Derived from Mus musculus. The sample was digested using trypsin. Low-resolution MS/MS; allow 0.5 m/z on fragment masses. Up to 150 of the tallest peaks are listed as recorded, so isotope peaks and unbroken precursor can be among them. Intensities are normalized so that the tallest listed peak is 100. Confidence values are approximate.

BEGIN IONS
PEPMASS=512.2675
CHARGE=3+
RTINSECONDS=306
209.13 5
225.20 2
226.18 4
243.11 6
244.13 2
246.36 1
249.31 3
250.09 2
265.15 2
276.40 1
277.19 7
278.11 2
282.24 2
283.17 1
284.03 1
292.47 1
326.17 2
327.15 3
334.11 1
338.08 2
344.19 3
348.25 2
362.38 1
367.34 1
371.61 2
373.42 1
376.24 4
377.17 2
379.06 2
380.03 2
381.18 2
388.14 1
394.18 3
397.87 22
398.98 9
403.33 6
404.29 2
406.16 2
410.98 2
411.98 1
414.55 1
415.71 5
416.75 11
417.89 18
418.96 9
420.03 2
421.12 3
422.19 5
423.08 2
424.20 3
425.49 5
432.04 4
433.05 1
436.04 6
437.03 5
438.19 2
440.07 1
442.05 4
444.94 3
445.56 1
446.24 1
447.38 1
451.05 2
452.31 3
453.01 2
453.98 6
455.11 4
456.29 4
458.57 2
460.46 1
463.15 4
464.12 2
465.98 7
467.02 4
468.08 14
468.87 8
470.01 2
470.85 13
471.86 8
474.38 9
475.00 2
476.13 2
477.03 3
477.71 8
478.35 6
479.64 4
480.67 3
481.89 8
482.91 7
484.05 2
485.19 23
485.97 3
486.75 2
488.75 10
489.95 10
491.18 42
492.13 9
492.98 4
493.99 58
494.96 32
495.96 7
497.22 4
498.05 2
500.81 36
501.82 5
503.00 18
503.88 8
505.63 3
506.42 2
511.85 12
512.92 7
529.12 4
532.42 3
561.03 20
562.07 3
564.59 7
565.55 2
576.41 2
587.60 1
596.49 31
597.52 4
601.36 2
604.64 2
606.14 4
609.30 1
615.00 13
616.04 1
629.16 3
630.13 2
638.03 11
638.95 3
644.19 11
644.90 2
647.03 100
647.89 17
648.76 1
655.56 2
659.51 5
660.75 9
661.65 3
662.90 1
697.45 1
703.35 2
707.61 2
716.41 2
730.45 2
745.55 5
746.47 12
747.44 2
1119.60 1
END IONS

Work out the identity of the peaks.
{"468.08": "y7(2+)", "561.03": "y9(2+)", "596.49": "y10(2+)", "647.03": "y11(2+)", "474.38": "y12(3+)", "243.11": "b2", "344.19": "b3", "416.75": "b11(3+)", "638.03": "y11-H2O(2+)"}

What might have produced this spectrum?
NKTAGEEEM[+15.9949]IKIR
Confidence: very high

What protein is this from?
Protein FRG1 (Frg1, P97376), residues 169 to 181.

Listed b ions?
b2, b3 and b11.